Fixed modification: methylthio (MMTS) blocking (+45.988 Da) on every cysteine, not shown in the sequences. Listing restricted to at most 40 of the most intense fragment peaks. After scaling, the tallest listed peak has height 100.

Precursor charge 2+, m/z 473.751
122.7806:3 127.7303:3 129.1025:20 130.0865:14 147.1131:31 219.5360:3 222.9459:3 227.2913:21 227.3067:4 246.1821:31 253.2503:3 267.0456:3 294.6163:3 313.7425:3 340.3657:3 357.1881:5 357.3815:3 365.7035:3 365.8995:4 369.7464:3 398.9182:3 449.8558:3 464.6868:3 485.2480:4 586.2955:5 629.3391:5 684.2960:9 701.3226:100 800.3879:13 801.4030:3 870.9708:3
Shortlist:
#1 RAEQTDVK (99%)
Chemical formula: C38H67N13O15; Matched intensity: 73%; Bonds covered: 5 of 7; Precursor neutral mass: 945.487 Da
Labelled peaks:
122.7806 3 ?
127.7303 3 ?
129.1025 20 y1-H2O+
130.0865 14 y1-NH3+
147.1131 31 y1+
219.5360 3 ?
222.9459 3 ?
227.2913 21 ?
227.3067 4 ?
246.1821 31 y2+
253.2503 3 ?
267.0456 3 ?
294.6163 3 ?
313.7425 3 ?
340.3657 3 ?
357.1881 5 b3+
357.3815 3 ?
365.7035 3 ?
365.8995 4 ?
369.7464 3 ?
398.9182 3 ?
449.8558 3 ?
464.6868 3 ?
485.2480 4 b4+
586.2955 5 b5+
629.3391 5 ?
684.2960 9 b6-NH3+
701.3226 100 b6+
800.3879 13 b7+
801.4030 3 ?
870.9708 3 ?

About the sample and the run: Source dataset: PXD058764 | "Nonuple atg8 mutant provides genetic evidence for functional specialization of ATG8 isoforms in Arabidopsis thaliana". Organism(s): Arabidopsis thaliana. The study tests whether the nine ATG8 isoforms of Arabidopsis thaliana have specialised functions, using a nonuple atg8 mutant complemented with single isoforms. Proximity labelling proteomics (TurboID fused to ATG8A or ATG8H, with TurboID alone as control) in seedlings under nitrogen starvation or control medium identifies isoform-specific interactors. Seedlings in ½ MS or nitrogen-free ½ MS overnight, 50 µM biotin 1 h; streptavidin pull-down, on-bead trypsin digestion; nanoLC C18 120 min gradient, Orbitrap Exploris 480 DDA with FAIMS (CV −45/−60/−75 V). Conditions of this sample: strain: Col-0; material: seedlings, 7-day-old; extract: streptavidin pull-down of biotinylated proteins, on-bead trypsin digest. Proteolysis was carried out with trypsin. Instrument: Orbitrap Exploris 480 (fragmentation by HCD).